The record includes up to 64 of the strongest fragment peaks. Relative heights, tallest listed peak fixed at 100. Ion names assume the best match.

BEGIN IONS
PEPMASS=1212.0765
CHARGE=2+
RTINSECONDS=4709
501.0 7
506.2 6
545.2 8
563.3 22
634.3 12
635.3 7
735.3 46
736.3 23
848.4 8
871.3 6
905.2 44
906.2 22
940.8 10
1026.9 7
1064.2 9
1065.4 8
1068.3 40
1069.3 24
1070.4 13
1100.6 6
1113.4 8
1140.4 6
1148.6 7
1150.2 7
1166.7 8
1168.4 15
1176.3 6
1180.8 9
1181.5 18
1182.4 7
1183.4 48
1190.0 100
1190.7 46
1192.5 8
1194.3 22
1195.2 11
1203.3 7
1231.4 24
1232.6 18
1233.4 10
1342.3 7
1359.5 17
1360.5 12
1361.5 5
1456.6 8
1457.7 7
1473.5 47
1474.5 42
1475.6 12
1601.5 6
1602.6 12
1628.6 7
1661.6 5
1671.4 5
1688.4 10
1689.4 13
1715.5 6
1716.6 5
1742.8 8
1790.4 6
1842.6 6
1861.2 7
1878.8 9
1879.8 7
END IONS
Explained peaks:
y4: 506.2
y5 +G: 563.3
y6 +A: 634.3
y7 +T: 735.3
y8 +I: 848.4
y9 +G: 905.2
y10 +Y: 1068.3
y11 +Y: 1231.4
y12 +Q: 1359.5
y13 +N: 1473.5
y14 +K: 1601.5
y16 +YN: 1878.8
y20^2: 1113.4
y21^2 +A: 1148.6
b10: 1064.2
b11 +Q: 1192.5
b15: 1688.4
y13-17: 1456.6
b17-18: 1842.6
y7 13C: 736.3
y9 13C: 906.2
y10 13C: 1069.3
y11 13C: 1232.6
y12 13C: 1360.5
y13-17 13C: 1457.7
y13 13C: 1474.5
y16 13C: 1879.8
Ranked matches:
  [Delta:H(2)C(2)]-TASSGDYNKNQYYGITAGPAYR | 85%
  another sequence or form | 15%
PTMs: an acetaldehyde adduct on the N-terminus
Calculated mass: 2422.1190 Da
Bond coverage: 14 of 21
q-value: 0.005
Source protein: Outer membrane protein X (ompX, P0A919)
Position in protein: 74-95
Precursor neutral mass: 2422.138 Da
Order not fixed by the main ion series: S3-D6, Y7-N8, P19-R22

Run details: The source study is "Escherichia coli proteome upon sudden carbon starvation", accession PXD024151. Species: Escherichia coli. Enzyme: trypsin. Recorded with CID fragmentation (instrument: LTQ Orbitrap Elite). Fragment masses are of low resolution, good to about 0.5 m/z.